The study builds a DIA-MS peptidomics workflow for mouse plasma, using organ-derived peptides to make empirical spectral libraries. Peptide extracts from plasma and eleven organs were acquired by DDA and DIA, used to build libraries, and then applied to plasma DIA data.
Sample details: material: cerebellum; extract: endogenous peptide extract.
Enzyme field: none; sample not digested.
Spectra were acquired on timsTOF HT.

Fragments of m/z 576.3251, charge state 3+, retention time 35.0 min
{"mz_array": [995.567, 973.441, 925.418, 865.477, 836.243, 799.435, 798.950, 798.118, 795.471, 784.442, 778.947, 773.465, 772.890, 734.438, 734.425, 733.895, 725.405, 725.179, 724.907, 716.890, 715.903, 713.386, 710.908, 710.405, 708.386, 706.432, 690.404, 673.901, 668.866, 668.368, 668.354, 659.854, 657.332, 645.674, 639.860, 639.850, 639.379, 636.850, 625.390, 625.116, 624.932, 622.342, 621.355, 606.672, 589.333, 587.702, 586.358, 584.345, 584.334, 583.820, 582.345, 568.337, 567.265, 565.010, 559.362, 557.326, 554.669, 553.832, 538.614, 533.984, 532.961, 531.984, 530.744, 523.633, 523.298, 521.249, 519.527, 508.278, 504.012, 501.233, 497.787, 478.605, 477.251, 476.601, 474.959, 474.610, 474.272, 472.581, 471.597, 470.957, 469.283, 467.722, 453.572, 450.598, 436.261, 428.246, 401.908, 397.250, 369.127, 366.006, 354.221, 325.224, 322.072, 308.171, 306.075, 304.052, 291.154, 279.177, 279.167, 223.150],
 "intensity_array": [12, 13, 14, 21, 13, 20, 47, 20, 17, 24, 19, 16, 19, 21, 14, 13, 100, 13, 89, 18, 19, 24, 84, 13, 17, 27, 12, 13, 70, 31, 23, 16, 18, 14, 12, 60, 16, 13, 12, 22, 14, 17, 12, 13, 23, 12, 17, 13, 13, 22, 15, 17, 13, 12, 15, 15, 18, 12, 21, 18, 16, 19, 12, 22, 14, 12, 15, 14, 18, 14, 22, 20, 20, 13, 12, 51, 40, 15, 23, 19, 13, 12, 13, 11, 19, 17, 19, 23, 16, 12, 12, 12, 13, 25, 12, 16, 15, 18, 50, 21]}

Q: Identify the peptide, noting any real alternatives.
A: AVHKANIMKLGDGLFL - secure, 99%

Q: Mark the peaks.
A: 279.17 = y2 | 710.41 = y13 2+ | 778.95 = y14 2+ | 308.17 = b3 | 436.26 = b4 | 621.36 = b6 | 734.43 = b7 | 865.48 = b8 | 553.83 = b10 2+ | 582.35 = b11 2+ | 639.85 = b12 2+ | 668.37 = b13 2+ | 724.91 = b14 2+ | 659.85 = b13-NH3 2+ | 715.90 = b14-H2O 2+ | 706.43 = a7 | 725.41 = b14 2+ M+1

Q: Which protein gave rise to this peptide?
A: Isocitrate dehydrogenase [NAD] subunit gamma 1, mitochondrial (Idh3g, P70404), residues 218 to 233 (shared; other genes: 1).

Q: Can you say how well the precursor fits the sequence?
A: The theoretical m/z is 576.3273, which gives an error of -3.8 ppm.